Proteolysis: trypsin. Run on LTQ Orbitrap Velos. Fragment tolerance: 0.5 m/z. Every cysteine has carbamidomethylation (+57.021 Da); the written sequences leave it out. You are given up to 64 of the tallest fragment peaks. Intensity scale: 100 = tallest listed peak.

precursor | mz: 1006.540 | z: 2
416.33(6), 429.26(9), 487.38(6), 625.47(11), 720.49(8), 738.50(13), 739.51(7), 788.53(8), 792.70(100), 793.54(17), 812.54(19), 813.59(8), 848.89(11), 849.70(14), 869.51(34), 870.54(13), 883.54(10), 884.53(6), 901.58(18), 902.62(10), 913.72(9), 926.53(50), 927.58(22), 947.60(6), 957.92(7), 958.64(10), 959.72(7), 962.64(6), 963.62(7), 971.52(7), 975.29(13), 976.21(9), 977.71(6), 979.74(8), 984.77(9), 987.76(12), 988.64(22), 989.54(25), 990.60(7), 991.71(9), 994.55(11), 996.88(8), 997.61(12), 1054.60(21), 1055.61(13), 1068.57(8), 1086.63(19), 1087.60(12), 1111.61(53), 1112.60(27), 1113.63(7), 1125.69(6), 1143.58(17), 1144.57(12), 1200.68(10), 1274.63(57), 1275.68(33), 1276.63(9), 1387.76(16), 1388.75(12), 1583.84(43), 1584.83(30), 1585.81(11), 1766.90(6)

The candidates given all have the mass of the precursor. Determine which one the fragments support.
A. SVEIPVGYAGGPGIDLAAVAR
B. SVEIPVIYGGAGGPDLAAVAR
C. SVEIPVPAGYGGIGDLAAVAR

B; SVEIPVIYGGAGGPDLAAVAR. Series b and y, matched ions: 11 for A, 24 for B and 12 for C.

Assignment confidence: near certain, 99%
Annotation:
416.33,y4
487.38,y5
812.54,y8
869.51,y9
926.53,y10
1054.60,y12
1111.61,y13
1274.63,y14
1387.76,y15
1583.84,y17
792.70,y17++
913.72,y19++
429.26,b4
625.47,b6
738.50,b7
901.58,b8
958.64,b9
1086.63,b11
1143.58,b12
1200.68,b13
1766.90,b19
720.49,b7-H2O
883.54,b8-H2O
1068.57,b11-H2O
1125.69,b12-H2O
739.51,b7 M+1
813.59,y8 M+1
870.54,y9 M+1
902.62,b8 M+1
927.58,y10 M+1
959.72,b9 M+1
1055.61,y12 M+1
1087.60,b11 M+1
1112.60,y13 M+1
1144.57,b12 M+1
1275.68,y14 M+1
1388.75,y15 M+1
1584.83,y17 M+1